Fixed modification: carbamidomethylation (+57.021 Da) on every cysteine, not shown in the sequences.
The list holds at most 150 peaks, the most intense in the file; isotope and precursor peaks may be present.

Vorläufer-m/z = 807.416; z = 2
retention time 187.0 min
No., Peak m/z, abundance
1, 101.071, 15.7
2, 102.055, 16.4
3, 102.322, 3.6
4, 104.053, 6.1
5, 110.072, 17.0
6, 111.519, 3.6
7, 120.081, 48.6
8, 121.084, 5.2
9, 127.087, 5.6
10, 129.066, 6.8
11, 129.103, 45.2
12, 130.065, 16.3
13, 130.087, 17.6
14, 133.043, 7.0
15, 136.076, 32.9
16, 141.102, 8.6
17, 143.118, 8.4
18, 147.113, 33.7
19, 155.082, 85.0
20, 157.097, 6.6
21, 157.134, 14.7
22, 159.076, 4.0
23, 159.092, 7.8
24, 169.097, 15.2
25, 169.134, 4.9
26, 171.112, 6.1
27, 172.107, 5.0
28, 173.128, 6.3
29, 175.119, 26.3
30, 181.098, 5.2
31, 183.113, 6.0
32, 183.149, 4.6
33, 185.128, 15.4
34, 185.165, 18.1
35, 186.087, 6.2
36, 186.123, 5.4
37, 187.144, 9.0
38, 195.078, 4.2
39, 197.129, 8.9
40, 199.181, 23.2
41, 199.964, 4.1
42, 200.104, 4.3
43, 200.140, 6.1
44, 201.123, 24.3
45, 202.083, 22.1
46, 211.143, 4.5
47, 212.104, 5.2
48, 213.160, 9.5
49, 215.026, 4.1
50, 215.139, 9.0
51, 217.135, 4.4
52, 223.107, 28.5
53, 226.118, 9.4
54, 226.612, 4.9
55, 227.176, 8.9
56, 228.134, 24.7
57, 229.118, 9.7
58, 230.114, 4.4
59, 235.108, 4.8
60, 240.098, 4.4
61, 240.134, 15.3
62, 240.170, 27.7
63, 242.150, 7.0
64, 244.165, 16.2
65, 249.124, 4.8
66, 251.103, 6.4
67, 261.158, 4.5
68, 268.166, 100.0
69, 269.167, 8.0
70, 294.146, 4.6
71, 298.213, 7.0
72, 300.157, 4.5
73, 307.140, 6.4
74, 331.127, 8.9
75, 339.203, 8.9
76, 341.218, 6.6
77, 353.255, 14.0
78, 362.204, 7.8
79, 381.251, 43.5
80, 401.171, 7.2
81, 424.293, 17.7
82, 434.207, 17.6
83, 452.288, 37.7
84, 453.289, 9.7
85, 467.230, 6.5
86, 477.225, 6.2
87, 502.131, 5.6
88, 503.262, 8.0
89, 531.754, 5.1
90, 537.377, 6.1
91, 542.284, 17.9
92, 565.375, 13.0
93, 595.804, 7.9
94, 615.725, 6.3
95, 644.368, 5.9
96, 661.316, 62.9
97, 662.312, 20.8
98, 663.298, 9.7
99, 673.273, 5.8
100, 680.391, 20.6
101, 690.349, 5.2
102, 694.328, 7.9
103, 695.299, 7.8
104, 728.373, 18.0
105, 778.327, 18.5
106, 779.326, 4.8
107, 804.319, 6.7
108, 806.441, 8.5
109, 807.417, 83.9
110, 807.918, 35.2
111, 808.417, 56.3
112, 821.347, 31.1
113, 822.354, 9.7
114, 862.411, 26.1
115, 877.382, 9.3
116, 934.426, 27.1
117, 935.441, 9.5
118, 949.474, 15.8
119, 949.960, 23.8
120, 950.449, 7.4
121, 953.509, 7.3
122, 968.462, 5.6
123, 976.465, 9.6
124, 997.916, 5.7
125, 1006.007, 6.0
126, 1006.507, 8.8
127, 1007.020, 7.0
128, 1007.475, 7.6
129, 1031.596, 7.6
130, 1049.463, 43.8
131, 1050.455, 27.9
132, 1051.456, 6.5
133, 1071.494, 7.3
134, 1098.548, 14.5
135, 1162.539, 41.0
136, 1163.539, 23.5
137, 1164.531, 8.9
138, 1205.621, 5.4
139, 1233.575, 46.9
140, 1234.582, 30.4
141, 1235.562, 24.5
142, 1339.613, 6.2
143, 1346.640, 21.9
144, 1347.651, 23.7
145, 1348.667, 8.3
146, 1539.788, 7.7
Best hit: PGILALDLCPSDTNK
Match confidence: high
Monoisotopic mass: 1612.8131 Da
Matched intensity: 49%
Protein: Pre-mRNA-processing factor 19 (PRPF19, Q9UMS4)
Residues: 222-236
Precursor neutral mass: 1612.817 Da
Residues whose order the peaks leave open: P1-G2, P10-S11
Peaks accounted for:
147.113  y1 +K
261.158  y2 +N
362.204  y3 +T
477.225  y4 +D
661.316  y6 +PS
821.347  y7 +C
934.426  y8 +L
1049.463  y9 +D
1162.539  y10 +L
1233.575  y11 +A
1346.640  y12 +L
155.082  b2 +PG
268.166  b3 +I
381.251  b4 +L
452.288  b5 +A
565.375  b6 +L
680.391  b7 +D
953.509  b9 +LC
129.103  y1-H2O
130.087  y1-NH3
804.319  y7-NH3
127.087  a2
240.170  a3
353.255  a4
424.293  a5
537.377  a6
807.417  parent^2+
298.213  int ILA
300.157  int ALD
331.127  int DTN
133.043  immonium C(cam)
269.167  b3 13C
453.289  b5 13C
807.918  parent^2+ 13C
808.417  parent^2+ 13C2
822.354  y7 13C
1163.539  y10 13C
1234.582  y11 13C
1347.651  y12 13C

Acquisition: The sample was sourced from Homo sapiens. Recorded for this sample: material: cell line; strain: OVISE. Fragmentation: HCD.